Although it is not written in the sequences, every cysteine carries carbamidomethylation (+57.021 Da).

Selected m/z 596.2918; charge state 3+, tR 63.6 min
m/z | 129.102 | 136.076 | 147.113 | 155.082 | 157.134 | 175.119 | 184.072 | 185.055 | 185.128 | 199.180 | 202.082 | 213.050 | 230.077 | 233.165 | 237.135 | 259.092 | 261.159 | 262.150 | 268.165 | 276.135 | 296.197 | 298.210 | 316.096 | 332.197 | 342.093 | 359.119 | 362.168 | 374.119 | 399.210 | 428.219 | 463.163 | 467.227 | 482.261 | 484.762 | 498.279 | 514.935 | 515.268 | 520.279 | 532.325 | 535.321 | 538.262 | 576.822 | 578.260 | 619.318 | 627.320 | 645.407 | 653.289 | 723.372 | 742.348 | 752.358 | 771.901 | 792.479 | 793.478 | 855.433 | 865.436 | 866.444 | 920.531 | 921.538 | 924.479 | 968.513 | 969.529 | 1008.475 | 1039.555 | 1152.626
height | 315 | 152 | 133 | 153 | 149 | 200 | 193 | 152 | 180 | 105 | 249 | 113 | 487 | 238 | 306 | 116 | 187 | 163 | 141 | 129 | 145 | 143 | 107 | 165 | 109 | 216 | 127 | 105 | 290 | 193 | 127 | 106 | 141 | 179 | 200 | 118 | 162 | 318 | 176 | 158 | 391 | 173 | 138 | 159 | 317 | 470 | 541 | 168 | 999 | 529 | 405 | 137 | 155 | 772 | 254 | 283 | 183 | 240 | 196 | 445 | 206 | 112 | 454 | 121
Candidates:
#1 NDEEFLALIDEVHSR (secure, 99%)
PTMs: none
Monoisotopic mass: 1785.8533 Da
Intensity explained: 43%
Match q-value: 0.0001
Protein: Fatty acid synthase (PSYICH_LOCUS15116, A0A9P0DBQ1)
Position in protein: 461-475
Measured neutral mass: 1785.854 Da
Stretches of unproven order: N1-D2, E4-F5
Interpreted peaks: 175.12: y1+, 202.08: a2+, 213.05: b2-NH3+, 230.08: b2+, 262.15: y2+, 298.21: internal LAL, 332.20: internal FLA, 342.09: b3-NH3+, 359.12: b3+, 374.12: internal DEE, 399.21: y3+, 428.22: y7++, 484.76: y8++, 498.28: y4+, 520.28: y9++, 576.82: y10++, 627.32: y5+, 742.35: y6+, 855.43: y7+, 968.51: y8+, 1039.56: y9+, 1152.63: y10+
Probably co-isolated: VHPVVLFQIVDAYER [z=3] - 237.14: b2+, 467.23: y3+, 532.33: b5+, 538.26: y4+, 645.41: b6+, 653.29: y5+, 752.36: y6+, 792.48: b7+, 865.44: y7+, 920.53: b8+

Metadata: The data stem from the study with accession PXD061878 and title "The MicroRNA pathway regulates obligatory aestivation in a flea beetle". Sample origin: Psylliodes chrysocephalus. Experimental condition: material: whole body, adult females (pool of 4). Cleaved with trypsin. Instrument: Q Exactive; fragmentation: HCD.